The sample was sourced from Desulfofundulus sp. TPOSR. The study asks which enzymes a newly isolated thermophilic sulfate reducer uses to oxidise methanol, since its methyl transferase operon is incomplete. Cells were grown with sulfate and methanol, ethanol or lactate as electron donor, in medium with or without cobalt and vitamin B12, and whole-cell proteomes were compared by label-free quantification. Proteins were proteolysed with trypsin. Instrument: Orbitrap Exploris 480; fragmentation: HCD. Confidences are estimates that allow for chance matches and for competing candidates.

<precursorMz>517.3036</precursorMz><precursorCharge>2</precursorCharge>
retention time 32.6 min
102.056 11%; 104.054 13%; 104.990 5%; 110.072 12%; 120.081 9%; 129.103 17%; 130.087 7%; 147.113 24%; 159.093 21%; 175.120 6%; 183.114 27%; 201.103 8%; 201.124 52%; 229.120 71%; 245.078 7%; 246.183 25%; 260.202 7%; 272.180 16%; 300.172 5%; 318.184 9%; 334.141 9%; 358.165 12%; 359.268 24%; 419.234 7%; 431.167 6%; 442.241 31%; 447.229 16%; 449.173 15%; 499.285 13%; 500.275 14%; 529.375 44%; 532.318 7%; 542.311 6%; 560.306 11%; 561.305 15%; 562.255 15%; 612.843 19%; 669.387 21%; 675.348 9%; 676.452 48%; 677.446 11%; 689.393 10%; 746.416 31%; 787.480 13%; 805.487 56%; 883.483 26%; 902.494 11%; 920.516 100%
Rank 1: LDEFGLIVK
Certainty: 0.99
Modified residues: none
Explained intensity: 62%
Cleavages seen: 8 of 8
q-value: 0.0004
Observed mass: 1032.593 Da
Cleavage: one end was not made by the enzyme
Order taken from the database: none
Annotation: y8 (920.516) | b2 (229.120) | y7 (805.487) | a2 (201.124) | y6 (676.452) | y5 (529.375) | y2 (246.183) | y3 (359.268) | y1 (147.113) | y1-H2O (129.103) | int EFGL (447.229) | b5 (562.255) | int DEFG (449.173) | y7-H2O (787.480) | b3 (358.165) | imm E (102.056) | b6 (675.348) | int FGL (318.184) | imm F (120.081) | int EFG (334.141) | y1-NH3 (130.087) | int DE (245.078)